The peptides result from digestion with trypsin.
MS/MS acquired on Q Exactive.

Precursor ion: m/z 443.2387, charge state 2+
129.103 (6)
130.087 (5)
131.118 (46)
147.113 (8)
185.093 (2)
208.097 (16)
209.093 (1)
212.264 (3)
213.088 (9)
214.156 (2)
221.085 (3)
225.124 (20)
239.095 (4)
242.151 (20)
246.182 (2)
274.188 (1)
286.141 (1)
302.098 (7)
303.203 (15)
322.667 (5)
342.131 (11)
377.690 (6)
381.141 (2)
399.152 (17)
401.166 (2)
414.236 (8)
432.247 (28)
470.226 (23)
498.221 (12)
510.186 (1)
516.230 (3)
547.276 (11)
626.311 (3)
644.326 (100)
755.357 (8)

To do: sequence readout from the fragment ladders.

The precursor ion at m/z 443.2387 carries charge 2+, so its neutral mass is 884.463 Da.

Start at 19.018 (water plus a proton) and follow the y series from the C-terminus:
y1 147.113: +128.095 = K
y2 246.182: +99.069 = V
y3 303.203: +57.021 = G
y4 432.247: +129.044 = E
y5 547.276: +115.029 = D
y6 644.326: +97.050 = P
Last y ion to whole peptide (MH+): 241.14 = a gap consistent with L/I + Q

What the steps support is <241.14>PDEGVK; they leave the rest open.

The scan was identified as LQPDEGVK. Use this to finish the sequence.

The gap of 241.14 is LQ, calculated 241.143.
The whole peptide comes to 884.460 Da, against 884.463 measured.

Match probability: 99%
Peak identities:
ion	m/z
y1-H2O	129.103
y1-NH3	130.087
y1	147.113
int PD-CO	185.093
int PD	213.088
a2	214.156
b2-NH3	225.124
b2	242.151
y2	246.182
int EGV	286.141
int DEG	302.098
y3	303.203
y6^2	322.667
int PDE	342.131
y7-H2O^2	377.690
int PDEG	399.152
int DEGV	401.166
y4-H2O	414.236
y4	432.247
int PDEGV	498.221
y5	547.276
y6-H2O	626.311
y6	644.326
y7-NH3	755.357